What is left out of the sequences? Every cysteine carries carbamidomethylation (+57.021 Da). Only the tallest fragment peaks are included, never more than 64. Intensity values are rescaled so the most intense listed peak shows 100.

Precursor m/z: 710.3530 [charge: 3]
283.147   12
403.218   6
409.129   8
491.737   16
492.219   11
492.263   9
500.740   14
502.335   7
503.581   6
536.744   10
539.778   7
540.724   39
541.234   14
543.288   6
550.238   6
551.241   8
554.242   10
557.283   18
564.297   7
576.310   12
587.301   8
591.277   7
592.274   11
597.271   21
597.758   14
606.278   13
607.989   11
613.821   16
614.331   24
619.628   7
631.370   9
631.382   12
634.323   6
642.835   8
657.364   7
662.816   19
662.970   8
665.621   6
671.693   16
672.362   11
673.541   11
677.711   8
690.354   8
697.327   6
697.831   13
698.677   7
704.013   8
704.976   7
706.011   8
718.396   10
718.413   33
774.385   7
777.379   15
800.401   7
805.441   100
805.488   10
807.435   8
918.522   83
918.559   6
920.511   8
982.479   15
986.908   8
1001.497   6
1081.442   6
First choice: PLHEVPSGNS(ph)LLSSETILR [45%]; or PLHEVPS(ph)GNSLLSSETILR [45%]
Protein match: SH3 domain-containing kinase-binding protein 1 (SH3KBP1, Q96B97) | Organism: Homo sapiens | Observed mass: 2128.037 Da
Labelled peaks for the first candidate: y4 (502.34); y5 (631.38); y6 (718.41); y7 (805.44); y7^2+ (403.22); y8 (918.52); y14^2+ (777.38); b5 (576.31); b11^2+ (606.28); b12^2+ (662.82); b10-NH3 (1081.44); b10-H3PO4^2+ (500.74); b10-H2O^2+ (540.72); b11-H3PO4^2+ (557.28); b11-H2O^2+ (597.27); b11-NH3^2+ (597.76); b12-H3PO4^2+ (613.82); b13-H2O^2+ (697.33); b13-NH3^2+ (697.83); precursor-H3PO4^3+ (677.71)

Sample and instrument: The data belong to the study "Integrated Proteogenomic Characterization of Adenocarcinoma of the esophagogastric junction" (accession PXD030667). The analysed material came from Homo sapiens. Proteins were proteolysed with trypsin. Source instrument: autoflex.